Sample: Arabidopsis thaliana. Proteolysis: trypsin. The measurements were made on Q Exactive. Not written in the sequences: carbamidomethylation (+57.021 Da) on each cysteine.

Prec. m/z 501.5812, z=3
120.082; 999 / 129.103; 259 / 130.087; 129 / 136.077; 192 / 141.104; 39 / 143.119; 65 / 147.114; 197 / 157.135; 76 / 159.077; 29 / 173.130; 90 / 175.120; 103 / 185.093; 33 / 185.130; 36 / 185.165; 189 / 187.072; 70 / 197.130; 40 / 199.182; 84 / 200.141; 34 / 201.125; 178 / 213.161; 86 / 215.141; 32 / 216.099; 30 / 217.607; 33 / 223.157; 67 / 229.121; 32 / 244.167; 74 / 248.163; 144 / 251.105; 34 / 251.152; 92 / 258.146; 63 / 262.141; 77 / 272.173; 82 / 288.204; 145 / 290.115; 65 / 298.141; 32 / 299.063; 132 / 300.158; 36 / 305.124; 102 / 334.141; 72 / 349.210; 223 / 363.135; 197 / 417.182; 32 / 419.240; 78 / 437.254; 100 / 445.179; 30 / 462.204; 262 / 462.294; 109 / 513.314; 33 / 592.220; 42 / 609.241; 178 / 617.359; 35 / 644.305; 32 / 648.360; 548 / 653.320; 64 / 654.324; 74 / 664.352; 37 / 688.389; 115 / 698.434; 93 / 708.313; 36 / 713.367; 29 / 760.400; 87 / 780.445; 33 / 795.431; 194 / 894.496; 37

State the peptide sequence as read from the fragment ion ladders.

Since the precursor at m/z 501.5812 has charge 3+, its neutral mass is 1501.722 Da.

y series (read from the C-terminus; start 19.018, water plus a proton):
y1 147.114: +128.096 = K
y2 248.163: +101.049 = T
y3 349.210: +101.047 = T
y4 462.294: +113.084 = L/I
y ion 648.360: +186.066 = a gap, perhaps W, or A + D, or E + G
y ion 795.431: +147.071 = F
y ion 894.496: +99.065 = V
The last y ion falls 608.23 short of MH+, which corresponds to residues not identified by this step

b-ion series, N-terminus onward, starting at 1.007 (a proton):
b2 216.099: +215.092 = a gap, perhaps N + T, or Q + S
b3 363.135: +147.036 = M(+15.99)
b4 462.204: +99.069 = V
b5 609.241: +147.037 = M(+15.99)
b6 708.313: +99.072 = V

These singly charged ions give only part of the sequence: [215.092]M(+15.99)VM(+15.99)VF[186.066]LTTK. Any L could be I.

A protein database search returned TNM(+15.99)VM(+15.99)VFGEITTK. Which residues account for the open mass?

Gap 215.092 -> TN (215.091)
Gap 186.066 -> GE (186.064)
Whole peptide: calculated 1501.716 Da, measured 1501.722.

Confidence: 0.99
Marked peaks: y1 (147.114), y2 (248.163), y3 (349.210), y4 (462.294), y6 (648.360), y7 (795.431), y8 (894.496), b2 (216.099), b3 (363.135), b4 (462.204), b5 (609.241), b6 (708.313), y1-H2O (129.103), y1-NH3 (130.087), b4-NH3 (445.179), b5-NH3 (592.220), GE-CO internal (159.077), GE internal (187.072), IT-H2O internal (197.130), IT internal (215.141), GEI internal (300.158), FGE internal (334.141), imm. F (120.082)